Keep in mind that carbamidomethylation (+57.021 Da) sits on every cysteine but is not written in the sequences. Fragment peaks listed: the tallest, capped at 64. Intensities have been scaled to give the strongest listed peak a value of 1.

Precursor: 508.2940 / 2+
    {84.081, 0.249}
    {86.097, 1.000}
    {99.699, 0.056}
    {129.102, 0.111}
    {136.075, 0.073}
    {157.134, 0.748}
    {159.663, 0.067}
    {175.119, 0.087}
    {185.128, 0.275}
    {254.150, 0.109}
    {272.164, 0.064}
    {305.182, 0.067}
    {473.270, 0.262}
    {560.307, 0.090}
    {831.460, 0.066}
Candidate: ALSALSPASAK, very strong
Molecular formula: C44H78N12O15
Matched intensity: 91%
Order taken from the database: A1-L2, A4-L5, P7-A8, S9-K11
Labelled peaks:
    {84.081, 0.249} <K-NH3 immonium>
    {86.097, 1.000} <L/I immonium>
    {99.699, 0.056} <?>
    {129.102, 0.111} <y_1-H2O>
    {136.075, 0.073} <?>
    {157.134, 0.748} <a_2>
    {159.663, 0.067} <?>
    {175.119, 0.087} <?>
    {185.128, 0.275} <b_2>
    {254.150, 0.109} <b_3-H2O>
    {272.164, 0.064} <b_3>
    {305.182, 0.067} <y_3>
    {473.270, 0.262} <y_5>
    {560.307, 0.090} <y_6>
    {831.460, 0.066} <y_9>

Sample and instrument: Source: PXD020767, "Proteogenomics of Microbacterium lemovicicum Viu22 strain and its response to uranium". The specimen is from Microbacterium sp. LEw-1055. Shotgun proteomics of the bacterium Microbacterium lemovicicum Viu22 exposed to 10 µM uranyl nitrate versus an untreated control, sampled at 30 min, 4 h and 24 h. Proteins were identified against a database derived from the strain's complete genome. Recorded for this sample: strain: Viu22. Digestion enzyme: trypsin. Data were collected on Q Exactive HF.